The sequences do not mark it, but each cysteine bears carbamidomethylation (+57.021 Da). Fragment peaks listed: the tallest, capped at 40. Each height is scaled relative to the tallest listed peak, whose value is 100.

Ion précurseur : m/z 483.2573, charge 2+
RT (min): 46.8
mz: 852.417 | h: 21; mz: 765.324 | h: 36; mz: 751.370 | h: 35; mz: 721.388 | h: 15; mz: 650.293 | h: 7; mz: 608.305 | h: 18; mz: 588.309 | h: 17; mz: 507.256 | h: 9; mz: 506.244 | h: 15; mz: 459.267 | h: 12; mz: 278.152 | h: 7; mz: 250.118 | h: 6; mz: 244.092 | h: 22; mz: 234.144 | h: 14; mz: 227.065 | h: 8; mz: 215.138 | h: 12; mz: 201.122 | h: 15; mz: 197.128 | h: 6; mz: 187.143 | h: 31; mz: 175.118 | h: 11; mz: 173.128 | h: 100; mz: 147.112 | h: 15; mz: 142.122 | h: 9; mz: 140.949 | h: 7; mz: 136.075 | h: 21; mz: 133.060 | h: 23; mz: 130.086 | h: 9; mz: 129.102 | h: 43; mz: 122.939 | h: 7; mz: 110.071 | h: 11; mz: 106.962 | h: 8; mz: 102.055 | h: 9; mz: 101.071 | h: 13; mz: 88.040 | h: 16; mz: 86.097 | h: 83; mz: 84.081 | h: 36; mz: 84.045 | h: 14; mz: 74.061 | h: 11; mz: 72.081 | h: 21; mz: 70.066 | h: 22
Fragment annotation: 175.118 -> y1 +R, 459.267 -> y4 +QGV, 588.309 -> y5 +E, 751.370 -> y6 +Y, 852.417 -> y7 +T, 215.138 -> b2 +IT, 197.128 -> b2-H2O, 187.143 -> a2, 72.081 -> imm V, 74.061 -> imm T, 84.045 -> imm E-H2O, 86.097 -> imm L/I, 101.071 -> imm Q, 102.055 -> imm E, 136.075 -> imm Y
Candidate: ITYEQGVR
Confidence in the match: confident
Also possible: none close
Elemental formula: C42H68N12O14
Precursor error: +2.3 ppm
Bonds covered: 5 of 7
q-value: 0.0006
Stretches of unproven order: Q5-V7

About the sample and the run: Species in the dataset: Macaca mulatta and Rattus norvegicus. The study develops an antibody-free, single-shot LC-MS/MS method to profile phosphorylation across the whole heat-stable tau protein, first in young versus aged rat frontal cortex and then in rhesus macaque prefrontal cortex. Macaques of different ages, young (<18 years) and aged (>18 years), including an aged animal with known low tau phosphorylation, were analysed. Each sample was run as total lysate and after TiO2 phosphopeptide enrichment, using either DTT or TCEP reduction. Sample conditions: material: dorsolateral prefrontal cortex; time: 28.6 years of age; age group: aged; extract: heat-stable fraction, total lysate (unenriched). The peptides result from digestion with trypsin. MS/MS acquired on Q Exactive.